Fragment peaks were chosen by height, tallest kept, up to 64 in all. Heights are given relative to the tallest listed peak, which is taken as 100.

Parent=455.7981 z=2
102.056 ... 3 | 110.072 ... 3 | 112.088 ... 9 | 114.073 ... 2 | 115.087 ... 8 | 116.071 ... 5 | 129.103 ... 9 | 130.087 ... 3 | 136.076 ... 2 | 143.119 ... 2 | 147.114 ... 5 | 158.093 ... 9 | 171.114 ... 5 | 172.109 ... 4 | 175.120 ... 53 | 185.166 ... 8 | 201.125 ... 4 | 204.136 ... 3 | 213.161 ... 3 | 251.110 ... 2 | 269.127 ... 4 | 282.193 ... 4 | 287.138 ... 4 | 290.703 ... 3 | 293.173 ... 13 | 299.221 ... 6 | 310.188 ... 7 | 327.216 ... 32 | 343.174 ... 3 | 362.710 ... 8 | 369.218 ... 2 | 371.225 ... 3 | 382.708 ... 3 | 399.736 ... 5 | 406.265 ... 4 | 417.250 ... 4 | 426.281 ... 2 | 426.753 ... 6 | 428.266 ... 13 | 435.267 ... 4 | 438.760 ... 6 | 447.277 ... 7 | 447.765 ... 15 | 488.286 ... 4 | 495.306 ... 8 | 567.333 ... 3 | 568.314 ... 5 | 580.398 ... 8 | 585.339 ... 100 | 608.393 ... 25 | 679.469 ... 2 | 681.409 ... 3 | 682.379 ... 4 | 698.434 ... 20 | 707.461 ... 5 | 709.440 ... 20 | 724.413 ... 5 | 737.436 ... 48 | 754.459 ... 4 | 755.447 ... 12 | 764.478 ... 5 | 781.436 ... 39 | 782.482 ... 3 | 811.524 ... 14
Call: VLGRPLAGK
ID confidence: very likely
Mods: none
Molecular formula: C41H75N13O10
Monoisotopic mass: 909.5760 Da
Explained intensity: 15%
Bonds covered: 5 of 8
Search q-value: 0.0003
Residues whose order the peaks leave open: G3-R4, P5-A7
Peak identities:
| m/z | ion |
|---|---|
| 112.088 | R-NH3 immonium |
| 129.103 | y1-H2O |
| 130.087 | y1-NH3 |
| 147.114 | y1 |
| 185.166 | a2 |
| 204.136 | y2 |
| 213.161 | b2 |
| 406.265 | y8^2 |
| 426.281 | b4 |
| 679.469 | a7 |
| 681.409 | y7-NH3 |
| 698.434 | y7 |
| 707.461 | b7 |
| 764.478 | b8 |
| 811.524 | y8 |

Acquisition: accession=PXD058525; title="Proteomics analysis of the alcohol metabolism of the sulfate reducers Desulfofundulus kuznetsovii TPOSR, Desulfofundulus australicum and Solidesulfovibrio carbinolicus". Recorded for this sample: material: cells; genotype: wild type; treatment: electron donor: ethanol; dose: 20 mM; medium: sulfate basal medium with cobalt and vitamin B12; time: mid-exponential phase. The protein sample was treated with trypsin for digestion. Mass spectrometer: Orbitrap Exploris 480. Fragmentation method: HCD.